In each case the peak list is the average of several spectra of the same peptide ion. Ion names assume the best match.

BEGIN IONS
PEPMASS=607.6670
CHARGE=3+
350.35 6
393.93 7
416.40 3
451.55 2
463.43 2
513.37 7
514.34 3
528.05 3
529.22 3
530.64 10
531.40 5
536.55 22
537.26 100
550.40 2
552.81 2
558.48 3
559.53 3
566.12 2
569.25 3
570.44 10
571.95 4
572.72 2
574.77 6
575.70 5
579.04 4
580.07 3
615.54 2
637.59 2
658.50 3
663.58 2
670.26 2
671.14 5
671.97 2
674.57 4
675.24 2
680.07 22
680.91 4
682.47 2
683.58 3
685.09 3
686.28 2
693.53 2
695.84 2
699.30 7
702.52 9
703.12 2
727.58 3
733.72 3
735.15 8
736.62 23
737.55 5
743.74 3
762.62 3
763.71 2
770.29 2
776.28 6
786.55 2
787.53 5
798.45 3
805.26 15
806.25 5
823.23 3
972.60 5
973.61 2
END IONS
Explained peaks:
537.26 y15 3+
736.62 y14 2+
680.07 y13 2+
805.26 y15 2+
530.64 y10 2+
513.37 y4
416.40 y3
514.34 y4 13C
463.43 b4
786.55 y7
Peptide: LVHIEAVGTDSGEPLKR
Match confidence: near certain, 99%
Modified residues: none
Formula: C79H133N23O26
Explained intensity: 47%

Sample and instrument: Species sampled: Plasmodium falciparum. Fragmentation method: CID. Expect fragment mass errors of up to 0.5 m/z.